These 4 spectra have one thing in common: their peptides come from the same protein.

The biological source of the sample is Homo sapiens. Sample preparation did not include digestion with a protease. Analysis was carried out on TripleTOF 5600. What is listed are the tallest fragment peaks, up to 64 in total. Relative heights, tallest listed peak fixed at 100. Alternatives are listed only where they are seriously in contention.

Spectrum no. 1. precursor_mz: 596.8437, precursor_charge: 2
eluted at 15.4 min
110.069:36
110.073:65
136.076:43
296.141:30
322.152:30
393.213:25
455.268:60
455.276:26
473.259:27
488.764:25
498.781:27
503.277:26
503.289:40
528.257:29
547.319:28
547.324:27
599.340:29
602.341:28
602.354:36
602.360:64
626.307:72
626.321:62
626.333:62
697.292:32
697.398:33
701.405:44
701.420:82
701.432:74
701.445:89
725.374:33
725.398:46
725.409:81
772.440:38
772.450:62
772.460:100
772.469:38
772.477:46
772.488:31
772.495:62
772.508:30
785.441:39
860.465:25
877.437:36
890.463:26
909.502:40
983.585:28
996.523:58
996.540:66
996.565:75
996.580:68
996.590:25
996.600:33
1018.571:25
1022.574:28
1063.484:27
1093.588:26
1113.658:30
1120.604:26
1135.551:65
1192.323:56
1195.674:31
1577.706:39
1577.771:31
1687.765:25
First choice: VPSHAVVARTVG (confident, 99%)
Marked peaks:
110.069:36 = ?
110.073:65 = imm. H
136.076:43 = ?
296.141:30 = ?
322.152:30 = ?
393.213:25 = ?
455.268:60 = y9(2+)
455.276:26 = ?
473.259:27 = ?
488.764:25 = ?
498.781:27 = y10(2+)
503.277:26 = ?
503.289:40 = y5
528.257:29 = ?
547.319:28 = y11(2+)
547.324:27 = ?
599.340:29 = ?
602.341:28 = ?
602.354:36 = ?
602.360:64 = y6
626.307:72 = ?
626.321:62 = ?
626.333:62 = ?
697.292:32 = ?
697.398:33 = ?
701.405:44 = ?
701.420:82 = ?
701.432:74 = y7
701.445:89 = ?
725.374:33 = ?
725.398:46 = ?
725.409:81 = ?
772.440:38 = ?
772.450:62 = ?
772.460:100 = ?
772.469:38 = y8
772.477:46 = ?
772.488:31 = ?
772.495:62 = ?
772.508:30 = ?
785.441:39 = ?
860.465:25 = ?
877.437:36 = ?
890.463:26 = ?
909.502:40 = ?
983.585:28 = ?
996.523:58 = ?
996.540:66 = ?
996.565:75 = y10
996.580:68 = ?
996.590:25 = ?
996.600:33 = ?
1018.571:25 = b10
1022.574:28 = ?
1063.484:27 = ?
1093.588:26 = ?
1113.658:30 = ?
1120.604:26 = ?
1135.551:65 = ?
1192.323:56 = ?
1195.674:31 = ?
1577.706:39 = ?
1577.771:31 = ?
1687.765:25 = ?

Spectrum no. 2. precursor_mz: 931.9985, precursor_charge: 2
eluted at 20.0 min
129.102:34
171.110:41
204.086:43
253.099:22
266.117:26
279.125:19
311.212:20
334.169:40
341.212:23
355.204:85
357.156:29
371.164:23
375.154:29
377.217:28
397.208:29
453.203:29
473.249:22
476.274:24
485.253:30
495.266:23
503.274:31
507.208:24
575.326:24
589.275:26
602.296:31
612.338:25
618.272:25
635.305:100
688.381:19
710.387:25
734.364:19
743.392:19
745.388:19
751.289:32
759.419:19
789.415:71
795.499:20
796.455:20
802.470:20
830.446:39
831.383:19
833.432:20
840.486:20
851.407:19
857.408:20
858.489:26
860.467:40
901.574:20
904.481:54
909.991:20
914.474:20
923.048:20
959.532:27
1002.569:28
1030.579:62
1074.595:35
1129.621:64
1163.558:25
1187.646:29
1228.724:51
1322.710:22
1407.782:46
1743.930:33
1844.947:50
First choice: TPEKGYLAVAVVKTSDAN (confident, 99%)
Marked peaks:
129.102:34 = ?
171.110:41 = a2
204.086:43 = ?
253.099:22 = ?
266.117:26 = ?
279.125:19 = ?
311.212:20 = ?
334.169:40 = ?
341.212:23 = ?
355.204:85 = ?
357.156:29 = ?
371.164:23 = ?
375.154:29 = internal TSDA
377.217:28 = ?
397.208:29 = ?
453.203:29 = ?
473.249:22 = ?
476.274:24 = ?
485.253:30 = ?
495.266:23 = b5-18
503.274:31 = ?
507.208:24 = y5
575.326:24 = ?
589.275:26 = ?
602.296:31 = ?
612.338:25 = ?
618.272:25 = y6-17
635.305:100 = y6
688.381:19 = ?
710.387:25 = ?
734.364:19 = y7
743.392:19 = ?
745.388:19 = ?
751.289:32 = ?
759.419:19 = y15-18(2+)
789.415:71 = b7
795.499:20 = ?
796.455:20 = ?
802.470:20 = ?
830.446:39 = b16(2+)
831.383:19 = ?
833.432:20 = y8
840.486:20 = ?
851.407:19 = ?
857.408:20 = ?
858.489:26 = ?
860.467:40 = b8
901.574:20 = ?
904.481:54 = y9
909.991:20 = ?
914.474:20 = ?
923.048:20 = ?
959.532:27 = b9
1002.569:28 = ?
1030.579:62 = ?
1074.595:35 = y11
1129.621:64 = b11
1163.558:25 = ?
1187.646:29 = y12
1228.724:51 = ?
1322.710:22 = ?
1407.782:46 = ?
1743.930:33 = y17-18
1844.947:50 = ?

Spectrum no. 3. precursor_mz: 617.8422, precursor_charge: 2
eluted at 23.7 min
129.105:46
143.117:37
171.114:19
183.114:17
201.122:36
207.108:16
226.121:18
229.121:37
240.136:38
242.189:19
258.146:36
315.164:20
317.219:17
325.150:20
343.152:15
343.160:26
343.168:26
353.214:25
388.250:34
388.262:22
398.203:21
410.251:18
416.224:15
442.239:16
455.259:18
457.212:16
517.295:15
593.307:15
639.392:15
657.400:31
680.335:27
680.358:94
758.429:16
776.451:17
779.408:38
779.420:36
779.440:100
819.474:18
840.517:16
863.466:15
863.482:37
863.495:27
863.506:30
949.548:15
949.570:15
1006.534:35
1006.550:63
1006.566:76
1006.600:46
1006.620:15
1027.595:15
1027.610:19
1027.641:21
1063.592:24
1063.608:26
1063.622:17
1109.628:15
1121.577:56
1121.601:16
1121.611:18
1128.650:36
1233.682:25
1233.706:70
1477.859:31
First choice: LDGGLVYEAGLK (confident, 99%)
Marked peaks:
129.105:46 = ?
143.117:37 = ?
171.114:19 = ?
183.114:17 = ?
201.122:36 = a2
207.108:16 = ?
226.121:18 = ?
229.121:37 = b2
240.136:38 = ?
242.189:19 = ?
258.146:36 = a3
315.164:20 = a4
317.219:17 = y3
325.150:20 = b4-18
343.152:15 = ?
343.160:26 = b4
343.168:26 = ?
353.214:25 = ?
388.250:34 = y4
388.262:22 = ?
398.203:21 = ?
410.251:18 = ?
416.224:15 = ?
442.239:16 = ?
455.259:18 = ?
457.212:16 = ?
517.295:15 = y5
593.307:15 = ?
639.392:15 = ?
657.400:31 = ?
680.335:27 = ?
680.358:94 = y6
758.429:16 = ?
776.451:17 = ?
779.408:38 = ?
779.420:36 = y7
779.440:100 = ?
819.474:18 = ?
840.517:16 = ?
863.466:15 = ?
863.482:37 = ?
863.495:27 = ?
863.506:30 = ?
949.548:15 = y9
949.570:15 = ?
1006.534:35 = ?
1006.550:63 = y10
1006.566:76 = ?
1006.600:46 = ?
1006.620:15 = ?
1027.595:15 = ?
1027.610:19 = ?
1027.641:21 = ?
1063.592:24 = ?
1063.608:26 = ?
1063.622:17 = ?
1109.628:15 = ?
1121.577:56 = y11
1121.601:16 = ?
1121.611:18 = ?
1128.650:36 = ?
1233.682:25 = ?
1233.706:70 = ?
1477.859:31 = ?

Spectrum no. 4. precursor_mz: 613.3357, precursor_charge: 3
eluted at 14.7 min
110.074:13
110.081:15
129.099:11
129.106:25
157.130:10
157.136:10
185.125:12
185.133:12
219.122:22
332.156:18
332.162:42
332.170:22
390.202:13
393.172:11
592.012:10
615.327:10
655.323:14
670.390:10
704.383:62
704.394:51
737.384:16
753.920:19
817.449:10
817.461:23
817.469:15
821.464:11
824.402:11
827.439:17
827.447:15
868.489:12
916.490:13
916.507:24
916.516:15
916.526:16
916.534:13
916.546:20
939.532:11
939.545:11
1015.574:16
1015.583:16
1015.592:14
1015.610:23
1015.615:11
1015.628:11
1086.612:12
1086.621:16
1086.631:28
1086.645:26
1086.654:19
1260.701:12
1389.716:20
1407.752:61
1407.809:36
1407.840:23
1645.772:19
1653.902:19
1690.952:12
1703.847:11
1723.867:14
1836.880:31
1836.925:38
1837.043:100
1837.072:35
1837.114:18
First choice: LAM[+15.9949]VPSHAVVARTVGGKE (confident, 99%)
Marked peaks:
110.074:13 = imm. H
110.081:15 = ?
129.099:11 = ?
129.106:25 = ?
157.130:10 = ?
157.136:10 = a2
185.125:12 = b2
185.133:12 = ?
219.122:22 = ?
332.156:18 = ?
332.162:42 = b3
332.170:22 = ?
390.202:13 = y4
393.172:11 = ?
592.012:10 = ?
615.327:10 = b6
655.323:14 = ?
670.390:10 = ?
704.383:62 = ?
704.394:51 = y14(2+)
737.384:16 = ?
753.920:19 = y15(2+)
817.449:10 = y8
817.461:23 = ?
817.469:15 = ?
821.464:11 = ?
824.402:11 = ?
827.439:17 = y16(2+)
827.447:15 = ?
868.489:12 = ?
916.490:13 = ?
916.507:24 = ?
916.516:15 = ?
916.526:16 = y9
916.534:13 = ?
916.546:20 = ?
939.532:11 = ?
939.545:11 = ?
1015.574:16 = ?
1015.583:16 = ?
1015.592:14 = y10
1015.610:23 = ?
1015.615:11 = ?
1015.628:11 = ?
1086.612:12 = ?
1086.621:16 = ?
1086.631:28 = y11
1086.645:26 = ?
1086.654:19 = ?
1260.701:12 = ?
1389.716:20 = ?
1407.752:61 = y14
1407.809:36 = ?
1407.840:23 = ?
1645.772:19 = ?
1653.902:19 = y16
1690.952:12 = b17
1703.847:11 = ?
1723.867:14 = ?
1836.880:31 = ?
1836.925:38 = ?
1837.043:100 = ?
1837.072:35 = ?
1837.114:18 = ?

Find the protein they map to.
Serotransferrin (TF, Q29443, Bos taurus).

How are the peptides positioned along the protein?
LDGGLVYEAGLK (80-91), LAMVPSHAVVARTVGGKE (266-283), VPSHAVVARTVG (269-280), TPEKGYLAVAVVKTSDAN (444-461).

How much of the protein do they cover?
Of 704 residues, they cover 48 (7%).